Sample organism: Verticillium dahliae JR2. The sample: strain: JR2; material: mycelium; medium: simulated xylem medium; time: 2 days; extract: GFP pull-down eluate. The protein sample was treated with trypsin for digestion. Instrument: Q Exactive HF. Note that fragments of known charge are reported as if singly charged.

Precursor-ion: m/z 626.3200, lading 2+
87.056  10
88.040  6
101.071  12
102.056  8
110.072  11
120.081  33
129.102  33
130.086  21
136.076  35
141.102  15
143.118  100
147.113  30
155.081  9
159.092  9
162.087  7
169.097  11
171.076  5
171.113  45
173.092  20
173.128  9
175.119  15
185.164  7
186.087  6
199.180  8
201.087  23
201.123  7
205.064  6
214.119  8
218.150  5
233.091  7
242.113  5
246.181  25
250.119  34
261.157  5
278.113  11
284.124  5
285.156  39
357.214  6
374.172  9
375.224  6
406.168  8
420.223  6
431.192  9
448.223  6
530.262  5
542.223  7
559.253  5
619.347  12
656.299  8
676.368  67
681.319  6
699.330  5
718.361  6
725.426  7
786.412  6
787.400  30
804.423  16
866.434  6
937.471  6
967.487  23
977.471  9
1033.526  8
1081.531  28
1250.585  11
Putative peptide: AVNYQGPFEVK
How sure: firm
PTMs: none; Mass error: -3.3 ppm; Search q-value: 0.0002; Observed mass: 1250.625 Da
Matched peaks:
ion	m/z
Imm-N	87.056
Imm-Q	101.071
Imm-E	102.056
Imm-F	120.081
y1-H2O	129.102
y1-NH3	130.086
Imm-Y	136.076
a2	143.118
y1	147.113
int GP	155.081
b2	171.113
int QG	186.087
int VN	214.119
y2	246.181
int NY-CO	250.119
int NY	278.113
b3	285.156
y3-H2O	357.214
int PFE	374.172
y3	375.224
a4	420.223
b4-NH3	431.192
b4	448.223
b5-NH3	559.253
y5	619.347
y6	676.368
y7-H2O	786.412
y7-NH3	787.400
y7	804.423
y8	967.487
y9	1081.531